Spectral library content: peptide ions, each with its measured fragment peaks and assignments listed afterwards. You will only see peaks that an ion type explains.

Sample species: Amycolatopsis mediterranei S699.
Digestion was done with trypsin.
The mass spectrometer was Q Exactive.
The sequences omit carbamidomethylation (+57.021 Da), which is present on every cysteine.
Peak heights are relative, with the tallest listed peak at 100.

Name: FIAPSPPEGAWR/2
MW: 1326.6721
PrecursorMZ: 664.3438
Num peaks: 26
120.081 35 imm(F)
141.102 7 internal AP-CO
157.097 10 internal PS-CO
167.081 3 internal PS-H2O
169.097 6 internal AP
175.118 7 y1
185.092 11 internal PS
233.164 60 a2
256.128 5 internal APS
261.159 43 b2
332.196 8 b3
358.179 8 y6^2+
406.705 100 y7^2+
441.218 4 y8-H2O^2+
450.220 3 y8^2+
489.257 7 y4
498.748 11 y9^2+
534.268 5 y10^2+
618.296 3 y5
715.352 24 y6
812.404 34 y7
899.436 21 y8
979.468 2 y9-NH3
996.488 64 y9
1049.519 3 y10-H2O
1067.526 26 y10
Match confidence: 0.99

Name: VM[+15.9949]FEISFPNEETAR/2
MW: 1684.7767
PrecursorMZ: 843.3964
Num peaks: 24
120.081 5 imm(F)
175.119 5 y1
183.112 5 b2-CH4SO
246.153 3 y2
247.111 54 b2
267.116 4 internal M[+15.9949]F-CO
277.118 12 internal FE
295.110 12 internal M[+15.9949]F
330.181 3 b3-CH4SO
347.204 4 y3
390.202 6 internal FEI
394.177 21 b3
424.152 14 internal M[+15.9949]FE
459.222 3 y4-NH3
476.246 5 y4
495.229 5 a4
523.218 21 b4
811.398 4 prec-CH4SO^2+
816.383 100 y7
963.452 36 y8
1050.485 100 y9
1163.568 46 y10
1292.604 23 y11
1439.677 56 y12
Match confidence: 0.99

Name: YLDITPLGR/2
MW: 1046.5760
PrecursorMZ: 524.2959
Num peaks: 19
86.097 35 imm(L/I)
112.087 1 imm(R-NH3)
136.076 100 imm(Y)
175.119 6 y1
199.107 1 internal TP
201.123 6 internal LD-CO
215.139 1 internal IT
229.119 4 internal LD
249.159 75 a2
277.154 14 b2
330.163 2 internal DIT
392.181 22 b3
425.250 6 y4-NH3
442.277 32 y4
543.323 33 y5
656.408 25 y6
753.419 2 y7-H2O
771.435 78 y7
884.515 9 y8
Match confidence: 0.99